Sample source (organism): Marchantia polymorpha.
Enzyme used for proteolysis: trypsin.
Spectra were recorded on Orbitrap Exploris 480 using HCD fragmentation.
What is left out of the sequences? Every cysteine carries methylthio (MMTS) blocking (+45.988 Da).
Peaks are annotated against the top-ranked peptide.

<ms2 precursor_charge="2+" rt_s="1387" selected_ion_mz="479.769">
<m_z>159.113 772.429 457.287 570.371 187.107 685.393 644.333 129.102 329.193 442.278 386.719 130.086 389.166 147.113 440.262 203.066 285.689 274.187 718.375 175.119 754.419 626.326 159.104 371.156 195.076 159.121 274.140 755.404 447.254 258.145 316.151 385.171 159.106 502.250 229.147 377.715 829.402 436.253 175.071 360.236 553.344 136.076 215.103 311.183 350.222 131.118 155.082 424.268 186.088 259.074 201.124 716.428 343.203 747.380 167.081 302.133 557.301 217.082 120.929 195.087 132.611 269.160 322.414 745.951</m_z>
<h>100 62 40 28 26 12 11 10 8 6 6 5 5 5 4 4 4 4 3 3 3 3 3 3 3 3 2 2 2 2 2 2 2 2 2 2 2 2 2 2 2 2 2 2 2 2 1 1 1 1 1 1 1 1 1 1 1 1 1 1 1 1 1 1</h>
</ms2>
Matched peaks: a2 159.11, y7 772.43, y4 457.29, y5 570.37, b2 187.11, y6 685.39, y1-H2O 129.10, y7^2+ 386.72, y1-NH3 130.09, b4 389.17, y1 147.11, y4-NH3 440.26, int SD 203.07, y5^2+ 285.69, y7-H2O 754.42, b4-H2O 371.16, b3 274.14, y7-NH3 755.40, int SDL 316.15, b5 502.25, y4^2+ 229.15, y7-H2O^2+ 377.72, y8^2+ 436.25, int SD-CO 175.07, y3 360.24, y5-NH3 553.34, int PGR 311.18, int PG 155.08, int LPGR 424.27, y6^2+ 343.20, int VSD 302.13
ID: SVSDLPGRK (confidence 0.99)
Mods: none
Monoisotopic mass: 957.5243 Da
Bond coverage: 7 of 8
Residues the ladder does not order: G7-R8